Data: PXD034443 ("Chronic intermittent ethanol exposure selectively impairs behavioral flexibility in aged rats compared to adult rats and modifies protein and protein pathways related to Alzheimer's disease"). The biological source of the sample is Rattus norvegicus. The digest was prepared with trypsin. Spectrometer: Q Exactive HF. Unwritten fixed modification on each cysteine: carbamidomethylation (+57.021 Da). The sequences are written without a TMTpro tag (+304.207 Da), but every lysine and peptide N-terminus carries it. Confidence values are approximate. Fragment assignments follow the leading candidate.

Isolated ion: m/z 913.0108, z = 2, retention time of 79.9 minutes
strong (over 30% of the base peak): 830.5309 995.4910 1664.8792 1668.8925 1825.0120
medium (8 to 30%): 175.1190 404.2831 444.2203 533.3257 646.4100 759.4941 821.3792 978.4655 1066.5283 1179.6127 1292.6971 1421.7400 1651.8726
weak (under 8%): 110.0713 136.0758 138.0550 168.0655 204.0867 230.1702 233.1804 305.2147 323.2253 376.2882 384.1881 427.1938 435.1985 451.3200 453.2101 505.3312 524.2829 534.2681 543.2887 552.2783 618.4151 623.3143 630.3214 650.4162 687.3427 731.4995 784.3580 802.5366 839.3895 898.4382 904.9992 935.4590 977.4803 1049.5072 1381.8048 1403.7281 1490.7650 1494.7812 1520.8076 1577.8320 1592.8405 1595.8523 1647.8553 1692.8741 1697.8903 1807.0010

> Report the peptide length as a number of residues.
Residues: 15.

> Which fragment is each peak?
y1 +R = 175.1190 | y4 +PGD = 444.2203 | y5 +V = 543.2887 | y6 +S = 630.3214 | y7 +G = 687.3427 | y9 +PN = 898.4382 | y10 +P = 995.4910 | y11 +A = 1066.5283 | y12 +L = 1179.6127 | y13 +I = 1292.6971 | y14 +E = 1421.7400 | b1 +V = 404.2831 | b2 +E = 533.3257 | b3 +I = 646.4100 | b4 +L = 759.4941 | b5 +A = 830.5309 | b11 = 1381.8048 | y4-NH3 = 427.1938 | y8-NH3 = 784.3580 | y10-H2O = 977.4803 | y10-NH3 = 978.4655 | y11-NH3 = 1049.5072 | y14-H2O = 1403.7281 | a1 = 376.2882 | a2 = 505.3312 | a3 = 618.4151 | a4 = 731.4995 | a5 = 802.5366 | precursor = 1825.0120 | int PPNGS = 453.2101 | int PPNGSV = 552.2783 | intact tag = 305.2147

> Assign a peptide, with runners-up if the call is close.
  VEILAPPNGSVPGDR	99%

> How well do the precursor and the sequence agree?
Theory gives m/z 913.0106; the error is then +0.2 ppm.

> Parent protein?
Aminoacyl tRNA synthetase complex-interacting multifunctional protein 1 (Aimp1, Q4G079), residues 245 to 259; the same sequence is also encoded elsewhere (other genes: 1).

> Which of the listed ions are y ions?
y1, y4, y5, y6, y7, y9, y10, y11, y12, y13 and y14.